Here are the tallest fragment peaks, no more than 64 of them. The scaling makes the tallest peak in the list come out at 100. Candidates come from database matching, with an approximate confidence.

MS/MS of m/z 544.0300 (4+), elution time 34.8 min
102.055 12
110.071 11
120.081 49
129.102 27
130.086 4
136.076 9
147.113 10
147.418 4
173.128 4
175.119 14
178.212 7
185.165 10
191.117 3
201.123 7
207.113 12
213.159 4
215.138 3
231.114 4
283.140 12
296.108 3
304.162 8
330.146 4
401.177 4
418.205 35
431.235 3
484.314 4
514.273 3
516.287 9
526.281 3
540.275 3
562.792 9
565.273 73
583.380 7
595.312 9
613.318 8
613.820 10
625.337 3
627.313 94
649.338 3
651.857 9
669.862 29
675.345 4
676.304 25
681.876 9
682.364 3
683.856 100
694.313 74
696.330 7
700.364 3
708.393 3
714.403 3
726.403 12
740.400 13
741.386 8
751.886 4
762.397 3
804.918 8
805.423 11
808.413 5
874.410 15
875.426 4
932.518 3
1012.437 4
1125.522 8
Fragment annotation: 175.119 y1 +R | 304.162 y2 +E | 418.205 y3 +N | 565.273 y4 +F | 283.140 y4^2 | 694.313 y5 +E | 484.314 b4 | 583.380 b5 +V | 562.792 b10^2 | 627.313 b11^2 +E | 683.856 b12^2 +L | 740.400 b13^2 +I | 804.918 b14^2 +E | 401.177 y3-17 | 676.304 y5-18 | 675.345 b12-17^2 | 102.055 immonium E | 110.071 immonium H | 120.081 immonium F | 805.423 b14^2+i
ID: KLIEVAEM(ox)HGELIEFNER 99%
Mass error: +1.1 ppm
Matched intensity: 65%
Backbone bonds with an ion: 10 of 17
Residues the ladder does not order: K1-E4, A6-G10

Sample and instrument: The instrument was Orbitrap Fusion ETD, and the fragmentation method was HCD. These are synthetic peptides, not a digest.